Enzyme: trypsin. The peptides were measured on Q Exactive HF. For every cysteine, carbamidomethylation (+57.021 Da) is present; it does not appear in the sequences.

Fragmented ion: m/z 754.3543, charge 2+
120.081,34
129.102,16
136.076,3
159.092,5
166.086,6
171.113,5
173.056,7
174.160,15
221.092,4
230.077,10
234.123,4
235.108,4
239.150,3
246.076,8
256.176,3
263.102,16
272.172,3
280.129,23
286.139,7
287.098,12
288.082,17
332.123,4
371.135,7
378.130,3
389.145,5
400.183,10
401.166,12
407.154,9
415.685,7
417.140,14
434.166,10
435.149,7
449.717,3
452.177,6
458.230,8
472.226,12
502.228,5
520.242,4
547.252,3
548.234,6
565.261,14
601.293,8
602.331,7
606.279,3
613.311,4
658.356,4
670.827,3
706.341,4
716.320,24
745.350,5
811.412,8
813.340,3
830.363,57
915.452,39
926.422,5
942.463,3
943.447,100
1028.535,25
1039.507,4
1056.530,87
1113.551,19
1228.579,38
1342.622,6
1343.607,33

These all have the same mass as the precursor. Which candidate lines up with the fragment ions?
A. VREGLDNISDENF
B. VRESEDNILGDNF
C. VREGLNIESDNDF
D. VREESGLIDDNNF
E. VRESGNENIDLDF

Candidate B, VRESEDNILGDNF. How many b and y ions match? 5 for A, 15 for B, 4 for C, 6 for D and 3 for E.

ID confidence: 99%
Fragment annotation: b8 at 943.447, b9 at 1056.530, b7 at 830.363, a8 at 915.452, b11 at 1228.579, imm(F) at 120.081, a9 at 1028.535, b6 at 716.320, y2 at 280.129, b10 at 1113.551, y2-NH3 at 263.102, y5 at 565.261, GDN internal at 287.098, b8^2 at 472.226, DN internal at 230.077, y4-H2O at 434.166, LGDN internal at 400.183, b5 at 601.293, LGD internal at 286.139, b7^2 at 415.685, GD internal at 173.056, y4-NH3 at 435.149, y1 at 166.086, y5-NH3 at 548.234, y4 at 452.177, b12 at 1342.622, b8-NH3 at 926.422, RESE internal at 502.228, precursor-H2O^2 at 745.350, LG internal at 171.113, b9-NH3 at 1039.507, y5-H2O at 547.252, b7-NH3 at 813.340, y3-NH3 at 378.130, b11-NH3^2 at 606.279, b2-NH3 at 239.150, b2 at 256.176